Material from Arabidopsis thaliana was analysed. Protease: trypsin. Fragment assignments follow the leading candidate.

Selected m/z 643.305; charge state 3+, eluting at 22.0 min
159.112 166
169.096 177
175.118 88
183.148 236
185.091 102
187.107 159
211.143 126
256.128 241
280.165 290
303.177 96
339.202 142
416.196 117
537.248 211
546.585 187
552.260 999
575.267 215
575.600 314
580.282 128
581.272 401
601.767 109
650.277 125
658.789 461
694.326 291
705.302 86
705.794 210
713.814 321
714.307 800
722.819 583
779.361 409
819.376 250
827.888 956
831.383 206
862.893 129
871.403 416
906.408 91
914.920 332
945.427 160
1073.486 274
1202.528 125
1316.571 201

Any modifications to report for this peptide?
No modification to report.

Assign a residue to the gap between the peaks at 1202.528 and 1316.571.
The step is 114.043; asparagine (N) has residue mass 114.043 and matches it.

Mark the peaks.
{"175.118": "y1 +R", "303.177": "y3 +GA", "580.282": "y5 +NY", "694.326": "y6 +N", "831.383": "y7 +H", "416.196": "y7²⁺", "945.427": "y8 +N", "1073.486": "y10 +GA", "537.248": "y10²⁺", "1202.528": "y11 +E", "601.767": "y11²⁺", "1316.571": "y12 +N", "658.789": "y12²⁺", "722.819": "y13²⁺ +Q", "779.361": "y14²⁺ +L", "827.888": "y15²⁺ +P", "552.260": "y15³⁺", "871.403": "y16²⁺ +S", "581.272": "y16³⁺", "914.920": "y17²⁺ +S", "187.107": "b2 +VS", "650.277": "y12-NH3²⁺", "713.814": "y13-H2O²⁺", "714.307": "y13-NH3²⁺", "819.376": "y15-NH3²⁺", "862.893": "y16-NH3²⁺", "906.408": "y17-NH3²⁺", "169.096": "b2-H2O", "256.128": "b3-H2O", "159.112": "a2", "183.148": "int. PL-CO", "185.091": "int. SP", "211.143": "int. PL", "339.202": "int. PLQ"}

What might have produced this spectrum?
VSSPLQNEGANHNNYGAR (99%)